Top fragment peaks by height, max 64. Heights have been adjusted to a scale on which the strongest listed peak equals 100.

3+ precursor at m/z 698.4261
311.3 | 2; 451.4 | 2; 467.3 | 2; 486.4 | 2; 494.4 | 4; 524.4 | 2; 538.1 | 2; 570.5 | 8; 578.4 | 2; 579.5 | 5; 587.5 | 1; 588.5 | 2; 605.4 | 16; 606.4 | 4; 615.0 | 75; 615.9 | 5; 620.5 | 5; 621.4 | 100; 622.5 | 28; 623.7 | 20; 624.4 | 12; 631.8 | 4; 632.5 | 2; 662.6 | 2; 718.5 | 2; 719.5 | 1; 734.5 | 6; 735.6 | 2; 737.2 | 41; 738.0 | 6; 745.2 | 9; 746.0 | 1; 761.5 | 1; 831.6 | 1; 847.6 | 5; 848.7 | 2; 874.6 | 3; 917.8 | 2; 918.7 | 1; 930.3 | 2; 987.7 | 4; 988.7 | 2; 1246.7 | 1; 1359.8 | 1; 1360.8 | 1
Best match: (+304.21)-EVDILISTALIP(+15.99)GK(+304.21) (prob. 0.65); else something unlisted (prob. 0.35)
Peak identities:
m/z 451.4: y1 +K(+304.21)
m/z 621.4: y3 +P(+15.99)G
m/z 311.3: y3++
m/z 734.5: y4 +I
m/z 847.6: y5 +L
m/z 874.6: b5
m/z 987.7: b6 +I
m/z 494.4: b6++
m/z 737.2: b11++
m/z 579.5: b8-H2O++
m/z 615.0: b9-H2O++
m/z 620.5: a3
m/z 622.5: y3 M+1
m/z 735.6: y4 M+1
m/z 848.7: y5 M+1
m/z 988.7: b6 M+1

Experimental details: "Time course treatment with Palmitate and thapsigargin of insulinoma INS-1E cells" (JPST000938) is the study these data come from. Source species: Rattus rattus. Sample conditions: material: INS-1E insulinoma cells; strain: INS-1E. Peptides were produced with trypsin as the protease. Peptides were fragmented with CID and the spectra were recorded on LTQ Orbitrap Velos. Fragment m/z values are accurate only to about 0.5.